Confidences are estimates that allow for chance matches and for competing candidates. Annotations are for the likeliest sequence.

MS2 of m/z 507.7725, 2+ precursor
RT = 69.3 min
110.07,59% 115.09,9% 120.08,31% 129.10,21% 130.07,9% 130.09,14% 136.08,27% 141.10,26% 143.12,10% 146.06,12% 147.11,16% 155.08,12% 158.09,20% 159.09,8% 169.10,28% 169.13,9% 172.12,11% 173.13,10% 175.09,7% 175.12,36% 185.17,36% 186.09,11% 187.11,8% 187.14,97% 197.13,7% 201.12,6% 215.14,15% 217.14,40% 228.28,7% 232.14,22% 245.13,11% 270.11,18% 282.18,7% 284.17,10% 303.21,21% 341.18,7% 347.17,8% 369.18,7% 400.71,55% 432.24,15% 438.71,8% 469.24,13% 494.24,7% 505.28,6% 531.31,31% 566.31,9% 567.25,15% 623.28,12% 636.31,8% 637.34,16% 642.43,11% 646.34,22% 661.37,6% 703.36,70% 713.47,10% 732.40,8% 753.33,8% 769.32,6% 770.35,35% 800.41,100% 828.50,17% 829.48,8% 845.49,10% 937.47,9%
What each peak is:
y1 +R: 175.12
y3 +AW: 432.24
y4 +V: 531.31
y5 +D: 646.34
y6 +G: 703.36
y7 +P: 800.41
y7^2+: 400.71
b2 +TL: 215.14
y1-NH3: 158.09
b2-H2O: 197.13
a2: 187.14
int PGD: 270.11
int PGDV: 369.18
imm. W: 159.09
Top hit: TLPGDVAWR - very high, 99%
Mods: none
Formula: C46H71N13O13
Monoisotopic mass: 1013.5294 Da
Mass error: +1.0 ppm
Cleavages seen: 6 of 8
Precursor neutral mass: 1013.530 Da

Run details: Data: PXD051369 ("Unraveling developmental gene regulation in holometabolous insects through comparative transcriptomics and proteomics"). organism=Bombyx mori. Sample details: material: whole animal; time: pupa, day 3 post-pupation; stage: pupa. Proteolysis was carried out with trypsin. Fragmentation was carried out by HCD, with Orbitrap Exploris 480 as the instrument.